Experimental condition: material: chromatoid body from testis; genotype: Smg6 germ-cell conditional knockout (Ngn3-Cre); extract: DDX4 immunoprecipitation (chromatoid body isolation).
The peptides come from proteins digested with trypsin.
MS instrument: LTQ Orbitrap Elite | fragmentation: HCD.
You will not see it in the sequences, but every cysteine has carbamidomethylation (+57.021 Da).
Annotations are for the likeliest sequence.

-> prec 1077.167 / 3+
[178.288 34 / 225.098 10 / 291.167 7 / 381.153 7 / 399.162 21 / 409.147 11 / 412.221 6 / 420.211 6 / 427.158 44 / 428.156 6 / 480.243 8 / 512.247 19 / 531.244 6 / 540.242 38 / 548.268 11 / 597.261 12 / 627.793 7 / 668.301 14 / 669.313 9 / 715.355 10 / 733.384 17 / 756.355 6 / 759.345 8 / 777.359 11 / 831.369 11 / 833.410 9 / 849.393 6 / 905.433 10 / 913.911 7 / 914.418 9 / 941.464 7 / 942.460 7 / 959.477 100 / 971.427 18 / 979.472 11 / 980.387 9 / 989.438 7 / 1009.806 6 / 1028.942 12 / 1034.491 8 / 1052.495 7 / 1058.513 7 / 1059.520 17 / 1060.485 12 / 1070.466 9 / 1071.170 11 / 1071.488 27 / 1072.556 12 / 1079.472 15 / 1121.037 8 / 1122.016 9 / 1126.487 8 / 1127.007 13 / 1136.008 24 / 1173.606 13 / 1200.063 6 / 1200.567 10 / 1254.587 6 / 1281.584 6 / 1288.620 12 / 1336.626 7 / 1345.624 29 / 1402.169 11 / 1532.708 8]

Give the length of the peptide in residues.
It contains 30 residues.

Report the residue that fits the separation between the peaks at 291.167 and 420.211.
The spacing of 129.044 matches glutamate (E), whose residue mass is 129.043.

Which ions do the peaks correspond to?
225.098 internal-SH
291.167 y3
399.162 a4
409.147 b4-H2O
412.221 internal-PEGK
420.211 y4
427.158 b4
480.243 y9 2+
512.247 a5
531.244 y5-NH3
540.242 b5
548.268 y5
597.261 b6
627.793 b12 2+
668.301 b7
733.384 y7
831.369 b8
849.393 b16 2+
913.911 b17 2+
914.418 b17 2+ 13C
941.464 y9-H2O
942.460 y9-NH3
959.477 y9
971.427 b18 2+
989.438 b10
1009.806 y28 3+
1028.942 b19 2+
1052.495 y19 2+
1070.466 b20-H2O 2+
1071.170 prec-H2O 3+
1071.488 prec-NH3 3+
1072.556 y10
1079.472 b20 2+
1121.037 y20 2+
1126.487 b11
1127.007 b21-H2O 2+
1136.008 b21 2+
1173.606 y11
1200.063 y22 2+
1200.567 y22 2+ 13C
1254.587 b12
1281.584 y23 2+
1288.620 y12
1336.626 y25-H2O 2+
1345.624 y25 2+
1402.169 y26 2+
1532.708 y14

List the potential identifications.
SDSHLGAYSAHKSENLEDDTLPEGKQESGK (99%)